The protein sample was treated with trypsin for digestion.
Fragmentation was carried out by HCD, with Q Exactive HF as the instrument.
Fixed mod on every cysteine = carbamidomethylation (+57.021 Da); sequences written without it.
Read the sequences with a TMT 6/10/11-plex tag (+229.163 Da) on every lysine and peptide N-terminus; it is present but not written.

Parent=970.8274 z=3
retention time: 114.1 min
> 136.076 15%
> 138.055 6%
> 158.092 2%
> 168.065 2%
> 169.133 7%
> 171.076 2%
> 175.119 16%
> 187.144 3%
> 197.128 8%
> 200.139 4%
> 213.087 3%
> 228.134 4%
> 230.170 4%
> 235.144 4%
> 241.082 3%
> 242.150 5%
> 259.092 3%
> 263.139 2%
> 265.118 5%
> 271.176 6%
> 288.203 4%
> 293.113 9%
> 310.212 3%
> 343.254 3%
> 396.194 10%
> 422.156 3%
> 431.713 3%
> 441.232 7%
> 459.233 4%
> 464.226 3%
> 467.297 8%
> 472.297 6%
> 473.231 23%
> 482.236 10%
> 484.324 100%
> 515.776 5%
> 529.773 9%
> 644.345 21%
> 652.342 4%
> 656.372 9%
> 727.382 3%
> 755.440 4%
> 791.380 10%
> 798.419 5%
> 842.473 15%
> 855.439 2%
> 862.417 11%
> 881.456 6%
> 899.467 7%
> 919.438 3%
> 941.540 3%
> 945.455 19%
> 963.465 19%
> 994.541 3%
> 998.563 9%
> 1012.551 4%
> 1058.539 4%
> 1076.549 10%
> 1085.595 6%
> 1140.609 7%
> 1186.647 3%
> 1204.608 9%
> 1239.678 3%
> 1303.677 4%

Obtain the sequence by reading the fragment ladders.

The precursor appears at m/z 970.8274 with charge 3+; its neutral mass is 2909.460 Da.

y fragments, read from the C-terminus, starting with one water and one proton (19.018):
y1 175.119: +156.101 = R
y2 288.203: +113.084 = L/I
y4 484.324: +196.121 = a gap that may be P + V (this step gives no order)
y6 656.372: +172.048 = a gap that may be D + G (this step gives no order)
y7 755.440: +99.068 = V
y8 842.473: +87.033 = S
y9 941.540: +99.067 = V
y10 998.563: +57.023 = G
y11 1085.595: +87.032 = S
y12 1186.647: +101.052 = T
Whole peptide (MH+) minus the last y ion: 1723.82 = an unread stretch

For the b series, read from the N-terminus and start from a proton (1.007):
b1 343.254: +342.247 = L/I with the terminal +229.16
b2 472.297: +129.043 = E
b4 644.345: +172.048 = a gap that may be D + G (this step gives no order)
b5 791.380: +147.035 = M(+15.99)
b6 862.417: +71.037 = A
b7 963.465: +101.048 = T
b8 1076.549: +113.084 = L/I
b9 1204.608: +128.059 = Q
b10 1303.677: +99.069 = V

Between the cleavages of b 1303.677 and y 1186.647, by the precursor mass: 421.15 = an unread stretch

The steps fix LE{172.048}M(+15.99)ATLQV{421.15}TSGVSV{172.048}{196.121}LR, where a mass stands for residues that they leave open. L is written for L/I.

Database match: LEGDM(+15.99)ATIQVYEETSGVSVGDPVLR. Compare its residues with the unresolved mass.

- GD: calculated 172.048, observed 172.048
- YEE: calculated 421.149, observed 421.15
- GD: calculated 172.048, observed 172.048
- PV: calculated 196.121, observed 196.121
Whole peptide: calculated 2909.453 Da, measured 2909.460.

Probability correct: 99%
Ions assigned: 136.076 [imm Y] | 158.092 [y1-NH3] | 169.133 [int. PV-CO] | 175.119 [y1] | 197.128 [int. PV] | 200.139 [int. QV-CO] | 213.087 [int. DP] | 228.134 [int. QV] | 230.170 [tag ion] | 235.144 [int. VY-CO] | 241.082 [int. EE-H2O] | 242.150 [int. IQ] | 259.092 [int. EE] | 263.139 [int. VY] | 265.118 [int. YE-CO] | 271.176 [y2-NH3] | 288.203 [y2] | 293.113 [int. YE] | 310.212 [int. PVL] | 343.254 [b1] | 422.156 [int. YEE] | 467.297 [y4-NH3] | 472.297 [b2] | 484.324 [y4] | 644.345 [b4] | 656.372 [y6] | 727.382 [b5-CH4SO] | 755.440 [y7] | 791.380 [b5] | 798.419 [b6-CH4SO] | 842.473 [y8] | 862.417 [b6] | 899.467 [b7-CH4SO] | 941.540 [y9] | 945.455 [b7-H2O] | 963.465 [b7] | 998.563 [y10] | 1012.551 [b8-CH4SO] | 1058.539 [b8-H2O] | 1076.549 [b8] | 1085.595 [y11] | 1140.609 [b9-CH4SO] | 1186.647 [y12] | 1204.608 [b9] | 1239.678 [b10-CH4SO] | 1303.677 [b10]